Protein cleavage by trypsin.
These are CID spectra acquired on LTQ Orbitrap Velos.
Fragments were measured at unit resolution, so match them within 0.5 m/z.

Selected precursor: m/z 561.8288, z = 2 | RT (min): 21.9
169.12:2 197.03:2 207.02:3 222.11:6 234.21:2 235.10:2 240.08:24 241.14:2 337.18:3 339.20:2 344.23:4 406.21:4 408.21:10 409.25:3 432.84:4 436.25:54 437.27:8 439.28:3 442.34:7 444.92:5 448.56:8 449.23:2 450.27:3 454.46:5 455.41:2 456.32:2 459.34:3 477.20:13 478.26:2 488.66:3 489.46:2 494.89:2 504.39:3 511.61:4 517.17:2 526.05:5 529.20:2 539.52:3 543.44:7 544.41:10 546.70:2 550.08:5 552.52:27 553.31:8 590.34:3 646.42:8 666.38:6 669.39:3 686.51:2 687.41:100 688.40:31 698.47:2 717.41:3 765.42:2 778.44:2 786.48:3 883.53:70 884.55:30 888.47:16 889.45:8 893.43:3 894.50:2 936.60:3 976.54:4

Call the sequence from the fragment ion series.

The 2+ precursor ion, m/z 561.8288, has neutral mass 1121.643 Da.

y ladder, read from the C-terminal end, beginning with water plus a proton (19.018):
y2 234.21: +215.19 = a gap (could be K/Q + S, or N + T, in either order)
y4 406.21: +172.00 = a gap (could be A + T, or D + G, in either order)
y5 477.20: +70.99 = A
y6 590.34: +113.14 = L/I
y7 687.41: +97.07 = P
y8 786.48: +99.07 = V
y9 883.53: +97.05 = P
Step from the last y ion to MH+: 239.12 = unidentified residues

b series from the N-terminal end, starting value H+ (1.007):
b ion 240.08: +239.07 = unidentified residues
b ion 337.18: +97.10 = P
b ion 436.25: +99.07 = V
b ion 646.42: +210.17 = a gap (could be L/I + P, in either order)
b ion 717.41: +70.99 = A
b ion 976.54: +259.13 = a gap (could be K/Q + M, in either order)
Whole peptide (MH+, less water) minus the last b ion: 128.10 = K/Q

The complement of y 234.21 lies 87.09 from b 976.54: S

What the steps support is (239.07 Da)PVPLA(172.00 Da)S(K/Q); they leave the rest open. Mass does not tell L from I, so L stands for either.

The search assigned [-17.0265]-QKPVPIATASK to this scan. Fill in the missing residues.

[-17.0265]-QK accounts for the 239.07 gap (calc. 239.127).
TA accounts for the 172.00 gap (calc. 172.085).
Calculated mass 1121.644 Da; observed 1121.643 Da.

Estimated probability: 99%
Fragment assignments: b2-H2O at 222.11, y2 at 234.21, b2 at 240.08, b3 at 337.18, y7++ at 344.23, y4 at 406.21, a4 at 408.21, b4 at 436.25, b4 iso1 at 437.27, y9++ at 442.34, y5-H2O at 459.34, y5 at 477.20, y5 iso1 at 478.26, y6 at 590.34, b6 at 646.42, y7-H2O at 669.39, y7 at 687.41, y7 iso1 at 688.40, b7 at 717.41, y8 at 786.48, y9 at 883.53, y9 iso1 at 884.55, b10 at 976.54